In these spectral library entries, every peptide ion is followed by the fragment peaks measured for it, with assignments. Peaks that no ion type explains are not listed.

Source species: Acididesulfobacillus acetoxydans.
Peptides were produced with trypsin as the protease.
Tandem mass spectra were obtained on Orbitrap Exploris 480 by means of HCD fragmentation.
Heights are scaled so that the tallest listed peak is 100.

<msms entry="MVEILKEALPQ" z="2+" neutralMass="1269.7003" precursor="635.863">
<mzs>101.071 102.056 104.053 130.051 147.077 157.135 185.129 201.124 203.122 211.109 226.122 227.104 229.119 231.117 244.131 314.175 342.204 357.217 360.160 442.269 445.250 455.290 473.245 627.344 685.392 825.465 843.470 886.516 911.558 914.506 1027.600 1040.597</mzs>
<intensities>2 3 8 1 16 3 2 7 31 2 1 6 4 13 100 1 2 3 18 11 3 2 13 1 5 3 6 2 3 16 7 3</intensities>
<label>"immonium Q" "immonium E" "immonium M" "y1-NH3" "y1" "AL-CO internal" "AL internal" "VE-CO internal" "a2" "VE-H2O internal" "y2-H2O" "y2-NH3" "VE internal" "b2" "y2" "EAL internal" "VEI internal" "y3" "b3" "LKEA internal" "a4" "VEIL internal" "b4" "p-NH3++" "y6" "b7-H2O" "b7" "a8" "y8" "b8" "b9" "y9"</label>
</msms>
Chance of being right: 0.99

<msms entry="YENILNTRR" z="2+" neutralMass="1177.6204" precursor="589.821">
<mzs>112.088 136.076 175.120 200.140 228.136 265.120 293.114 386.746 407.159 432.272 443.768 492.248 508.288 520.245 529.287 546.309 580.818 581.310 642.373 659.395 755.456 869.503 886.528 976.523 998.530 1004.518</mzs>
<intensities>22 91 100 15 16 52 52 13 48 9 97 19 29 20 38 16 26 70 70 27 26 55 14 11 13 40</intensities>
<label>"immonium R-NH3" "immonium Y" "y1" "NI-CO internal" "NI internal" "a2" "b2" "y6++" "b3" "y3" "y7++" "a4" "y8++" "b4" "y4-NH3" "y4" "p-H2O++" "p-NH3++" "y5-NH3" "y5" "y6-NH3" "y7-NH3" "y7" "a8" "y8-NH3" "b8"</label>
</msms>
Chance of being right: 0.99

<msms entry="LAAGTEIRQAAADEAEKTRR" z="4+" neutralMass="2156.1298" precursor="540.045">
<mzs>157.135 175.121 185.130 256.168 280.687 380.727 445.250 573.806 581.982 615.664 634.668 658.348 673.344 682.027</mzs>
<intensities>20 3 18 1 2 4 9 2 2 3 22 100 2 54</intensities>
<label>"a2" "y1" "b2" "b3" "y4++" "y6++" "y7++" "y10++" "y15+++" "y16+++" "y17+++" "y18+++" "y12++" "y19+++"</label>
</msms>
Chance of being right: 0.99

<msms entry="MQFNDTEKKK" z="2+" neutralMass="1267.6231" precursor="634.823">
<mzs>101.072 104.053 120.081 129.103 130.087 147.113 232.112 243.081 248.141 257.199 260.108 262.121 275.209 276.137 359.193 377.147 403.305 407.176 478.196 487.291 496.263 496.757 505.273 521.218 532.347 560.296 560.790 561.770 569.302 625.816 626.311 719.289 748.423 844.455 849.319 862.468 866.333 991.522 992.515 1009.536 1104.530 1120.569 1122.534 1137.598</mzs>
<intensities>2 62 4 21 8 13 5 18 2 7 61 1 9 2 2 2 12 7 2 2 2 2 13 2 4 14 26 1 12 10 14 2 11 3 2 32 2 8 11 100 1 8 6 7</intensities>
<label>"immonium Q" "immonium M" "immonium F" "y1-H2O" "y1-NH3" "y1" "a2" "b2-NH3" "QF-CO internal" "y2-H2O" "b2" "FN internal" "y2" "QF internal" "TEK internal" "FND internal" "y3" "b3" "FNDT internal" "TEKK internal" "y8-H2O++" "y8-NH3++" "y8++" "b4" "y4" "y9-H2O++" "y9-NH3++" "b9++" "y9++" "p-H2O++" "p-NH3++" "b6-H2O" "y6" "y7-H2O" "b7-NH3" "y7" "b7" "y8-H2O" "y8-NH3" "y8" "b9-H2O" "y9-NH3" "b9" "y9"</label>
</msms>
Chance of being right: 0.99

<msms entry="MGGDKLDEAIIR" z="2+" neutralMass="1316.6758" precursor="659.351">
<mzs>104.054 129.115 158.094 161.075 175.120 185.130 189.071 201.088 244.132 246.093 271.178 288.205 301.155 314.174 361.119 401.288 414.238 470.778 472.326 479.292 489.213 536.807 556.305 565.316 584.285 584.824 593.828 601.368 650.348 716.398 829.483 846.377 917.425 957.579 1030.502 1072.615 1129.632 1143.580 1186.649</mzs>
<intensities>21 3 8 3 77 6 10 5 8 9 5 8 4 7 27 6 4 3 18 26 12 6 4 27 11 6 74 36 28 88 100 6 8 22 11 6 9 4 18</intensities>
<label>"immonium M" "immonium R" "y1-NH3" "a2" "y1" "AI internal" "b2" "EA internal" "DK internal" "b3" "y2-NH3" "y2" "GDK internal" "EAI internal" "b4" "y3" "GDKL internal" "y8-NH3++" "y4" "y8++" "b5" "y9++" "y10-H2O++" "y10++" "b6-H2O" "y11-H2O++" "y11++" "y5" "p-H2O++" "y6" "y7" "b8" "b9" "y8" "b10" "y9" "y10" "b11" "y11"</label>
</msms>
Chance of being right: 0.99